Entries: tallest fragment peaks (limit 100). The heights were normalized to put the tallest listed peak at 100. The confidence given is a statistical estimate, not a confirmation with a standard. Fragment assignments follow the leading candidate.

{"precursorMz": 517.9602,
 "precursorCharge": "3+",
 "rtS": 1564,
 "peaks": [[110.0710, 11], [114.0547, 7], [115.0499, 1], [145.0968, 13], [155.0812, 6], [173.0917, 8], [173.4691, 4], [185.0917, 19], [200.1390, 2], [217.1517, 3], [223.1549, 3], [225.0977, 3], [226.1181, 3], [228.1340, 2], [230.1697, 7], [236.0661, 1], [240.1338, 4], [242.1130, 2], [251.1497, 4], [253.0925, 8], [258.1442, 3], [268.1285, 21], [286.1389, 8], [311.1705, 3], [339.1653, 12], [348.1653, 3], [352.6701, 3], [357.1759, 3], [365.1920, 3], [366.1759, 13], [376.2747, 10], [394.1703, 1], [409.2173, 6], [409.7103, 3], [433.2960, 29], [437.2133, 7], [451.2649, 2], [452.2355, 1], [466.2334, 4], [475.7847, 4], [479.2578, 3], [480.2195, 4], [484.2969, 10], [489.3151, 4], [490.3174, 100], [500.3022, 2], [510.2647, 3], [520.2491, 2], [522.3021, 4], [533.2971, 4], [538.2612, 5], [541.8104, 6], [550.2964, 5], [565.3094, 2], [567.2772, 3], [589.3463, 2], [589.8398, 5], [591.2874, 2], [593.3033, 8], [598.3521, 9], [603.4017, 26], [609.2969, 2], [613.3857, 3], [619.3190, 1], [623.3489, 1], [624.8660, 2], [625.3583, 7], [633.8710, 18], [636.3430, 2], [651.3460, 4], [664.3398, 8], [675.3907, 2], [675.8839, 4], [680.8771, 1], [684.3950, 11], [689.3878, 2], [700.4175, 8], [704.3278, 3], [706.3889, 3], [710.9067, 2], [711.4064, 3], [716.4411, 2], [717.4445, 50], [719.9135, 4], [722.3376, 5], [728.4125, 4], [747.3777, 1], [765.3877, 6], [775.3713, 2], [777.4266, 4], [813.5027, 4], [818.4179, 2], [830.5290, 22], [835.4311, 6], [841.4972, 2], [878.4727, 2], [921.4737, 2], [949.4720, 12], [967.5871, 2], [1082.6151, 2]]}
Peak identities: y1 376.2747, y2 433.2960, y2++ 217.1517, y3 490.3174, y4 603.4017, y5 717.4445, y6 830.5290, y7 967.5871, y7++ 484.2969, y8 1082.6151, y8++ 541.8104, y9++ 598.3521, y10++ 633.8710, y11++ 684.3950, y12++ 719.9135, b1 114.0547, b2 185.0917, b3 286.1389, b4 357.1759, b8 835.4311, b9 949.4720, y5-NH3 700.4175, y6-NH3 813.5027, y7-NH3++ 475.7847, y8-NH3++ 533.2971, y9-H2O++ 589.3463, y9-NH3++ 589.8398, y10-H2O++ 624.8660, y10-NH3++ 625.3583, y11-H2O++ 675.3907, y11-NH3++ 675.8839, y12-H2O++ 710.9067, y12-NH3++ 711.4064, b3-H2O 268.1285, b4-H2O 339.1653, b6-H2O 567.2772, b7-H2O 704.3278, b7-H2O++ 352.6701, b8-H2O++ 409.2173, b9-H2O++ 466.2334, a3 258.1442, a9 921.4737, int GG 115.0499, int AT-CO 145.0968, int AT-H2O 155.0812, int AT 173.0917, int LN-CO 200.1390, int HL-CO 223.1549, int DH-CO 225.0977, int LN 228.1340, int HL 251.1497, int DH 253.0925, int HLN 365.1920, int LDH 366.1759, int ALDH 437.2133, int LDHL 479.2578, int DHLN 480.2195, Imm-H 110.0710, cleaved tag 230.1697
Candidate sequences:
* [Acetyl]-AATALDHLNLGGK[TMT6plex] (confident, 99%)
Monoisotopic mass: 1550.8619 Da
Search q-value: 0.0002
Protein: Pyruvate kinase (CTHT_0017880, G0S2N6)
Taxon: Chaetomium thermophilum
Measured neutral mass: 1550.859 Da

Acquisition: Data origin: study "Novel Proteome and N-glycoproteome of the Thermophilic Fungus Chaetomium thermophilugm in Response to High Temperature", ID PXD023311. Sample: Thermochaetoides thermophila. The sample: strain: CGMCC 3.17990; material: mycelium; medium: CCM medium; time: 3 days growth; temperature: 30, 50 and 55 °C mixed in one TMT set; fraction: 3. Cleaved with trypsin. Run on Q Exactive Plus, fragmented with HCD.